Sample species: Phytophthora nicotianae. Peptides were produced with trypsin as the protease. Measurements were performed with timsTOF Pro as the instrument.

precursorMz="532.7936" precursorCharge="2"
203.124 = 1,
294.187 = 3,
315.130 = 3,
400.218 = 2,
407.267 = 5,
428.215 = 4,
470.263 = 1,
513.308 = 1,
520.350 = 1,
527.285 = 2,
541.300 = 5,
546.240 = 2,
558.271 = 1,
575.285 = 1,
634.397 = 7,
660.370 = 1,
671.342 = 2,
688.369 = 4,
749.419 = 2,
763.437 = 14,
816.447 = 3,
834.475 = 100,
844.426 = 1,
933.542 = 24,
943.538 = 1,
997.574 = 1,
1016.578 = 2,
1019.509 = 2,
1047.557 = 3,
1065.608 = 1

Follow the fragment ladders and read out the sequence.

Charge 2+ and m/z 532.7936 put the neutral mass of the precursor at 1063.573 Da.

Series: y; read from: C-terminus; start: water plus a proton (19.018):
y2 294.187: +275.169 = tentatively F + K, order unknown
y3 407.267: +113.080 = L/I
y4 520.350: +113.083 = L/I
y5 634.397: +114.047 = N
y6 763.437: +129.040 = E
y7 834.475: +71.038 = A
y8 933.542: +99.067 = V
From the last y ion to the whole peptide (MH+): 131.04 = M

What the steps support is MVAENLL(275.169 Da); they leave the rest open. L stands for leucine or isoleucine, which have the same mass.

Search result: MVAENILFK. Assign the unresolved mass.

275.169 Da is FK, whose residues add up to 275.163.
Its calculated mass is 1063.574 Da, and the precursor gives 1063.573.

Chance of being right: 99%
What each peak is:
294.187  y2
407.267  y3
520.350  y4
634.397  y5
763.437  y6
834.475  y7
933.542  y8
203.124  a2
315.130  int. AEN
428.215  int. AENI
470.263  int. ENIL